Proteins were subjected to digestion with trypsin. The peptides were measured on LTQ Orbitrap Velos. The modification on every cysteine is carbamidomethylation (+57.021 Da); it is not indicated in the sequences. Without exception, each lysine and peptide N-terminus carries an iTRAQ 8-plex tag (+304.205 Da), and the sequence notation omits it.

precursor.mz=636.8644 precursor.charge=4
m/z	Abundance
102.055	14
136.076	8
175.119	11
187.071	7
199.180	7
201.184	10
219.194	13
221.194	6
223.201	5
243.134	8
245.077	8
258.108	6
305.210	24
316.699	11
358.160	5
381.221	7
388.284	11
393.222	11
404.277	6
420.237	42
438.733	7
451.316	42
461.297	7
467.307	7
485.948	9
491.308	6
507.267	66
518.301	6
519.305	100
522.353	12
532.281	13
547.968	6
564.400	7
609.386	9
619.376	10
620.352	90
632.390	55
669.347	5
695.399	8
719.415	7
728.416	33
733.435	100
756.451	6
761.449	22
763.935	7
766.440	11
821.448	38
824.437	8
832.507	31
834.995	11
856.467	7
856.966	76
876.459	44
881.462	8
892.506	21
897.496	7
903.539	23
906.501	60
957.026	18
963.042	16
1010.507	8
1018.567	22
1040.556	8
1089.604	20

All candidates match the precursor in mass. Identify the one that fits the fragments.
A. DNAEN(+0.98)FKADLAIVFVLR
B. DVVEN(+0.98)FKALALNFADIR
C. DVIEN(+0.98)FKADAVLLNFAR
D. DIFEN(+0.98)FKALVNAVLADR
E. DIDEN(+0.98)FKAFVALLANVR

It is C, DVIEN(+0.98)FKADAVLLNFAR. Matched b and y ions: 2 for A, 3 for B, 22 for C, 2 for D and 2 for E.

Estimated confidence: 0.99
Ions assigned: 175.119 [y1]; 393.222 [y3]; 507.267 [y4]; 620.352 [y5]; 733.435 [y6]; 832.507 [y7]; 903.539 [y8]; 1018.567 [y9]; 1089.604 [y10]; 834.995 [y12²⁺]; 892.506 [y13²⁺]; 957.026 [y14²⁺]; 420.237 [b1]; 519.305 [b2]; 632.390 [b3]; 876.459 [b5]; 728.416 [b7²⁺]; 763.935 [b8²⁺]; 821.448 [b9²⁺]; 856.966 [b10²⁺]; 906.501 [b11²⁺]; 963.042 [b12²⁺]; 719.415 [b7-H2O²⁺]; 897.496 [b11-H2O²⁺]; 491.308 [a2]; 187.071 [internal AD]; 243.134 [internal IE]; 245.077 [internal EN(+0.98)]; 258.108 [internal ADA]; 358.160 [internal IEN(+0.98)]; 695.399 [internal N(+0.98)FK]; 766.440 [internal N(+0.98)FKA]; 102.055 [imm E]; 305.210 [intact tag]